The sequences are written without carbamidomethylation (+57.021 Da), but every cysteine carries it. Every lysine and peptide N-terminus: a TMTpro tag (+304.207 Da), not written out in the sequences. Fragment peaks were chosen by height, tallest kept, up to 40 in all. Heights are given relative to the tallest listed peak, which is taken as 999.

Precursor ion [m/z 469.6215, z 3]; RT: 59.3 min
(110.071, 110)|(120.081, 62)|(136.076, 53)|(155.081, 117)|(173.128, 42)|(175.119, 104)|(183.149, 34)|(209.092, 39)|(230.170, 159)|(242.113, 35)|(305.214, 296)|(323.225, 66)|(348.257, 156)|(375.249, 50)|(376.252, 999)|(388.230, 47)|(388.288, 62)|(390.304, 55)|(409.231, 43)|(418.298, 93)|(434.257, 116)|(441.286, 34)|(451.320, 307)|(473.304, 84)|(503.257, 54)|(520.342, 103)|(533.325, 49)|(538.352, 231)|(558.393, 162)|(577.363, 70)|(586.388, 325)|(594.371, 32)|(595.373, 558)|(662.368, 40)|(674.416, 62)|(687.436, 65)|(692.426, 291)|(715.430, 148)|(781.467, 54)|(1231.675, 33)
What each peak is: 451.32 [y1], 538.35 [y2], 595.37 [y3], 692.43 [y4], 376.25 [b1], 473.30 [b2], 586.39 [b3], 715.43 [b4], 520.34 [y2-18], 577.36 [y3-18], 674.42 [y4-18], 348.26 [a1], 558.39 [a3], 687.44 [a4], 155.08 [int(PG)], 242.11 [int(PGS)], 305.21 [tag ion]
Leading candidate: APLEPGSK (almost certain)
Formula: C51[13C]14H109N11[15N]4O18
Mass error: +0.0 ppm
Protein: Vasorin (Vasn, Q9CZT5)
Protein's organism: Mus musculus
Neutral mass: 1405.843 Da
Order not fixed by the main ion series: none

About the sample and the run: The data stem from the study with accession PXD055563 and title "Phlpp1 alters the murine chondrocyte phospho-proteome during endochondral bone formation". This sample is of Mus musculus origin. Recorded for this sample: material: chondrocytes; extract: total protein (unenriched); fraction: 06. Enzyme: trypsin. The instrument used was Orbitrap Fusion Lumos.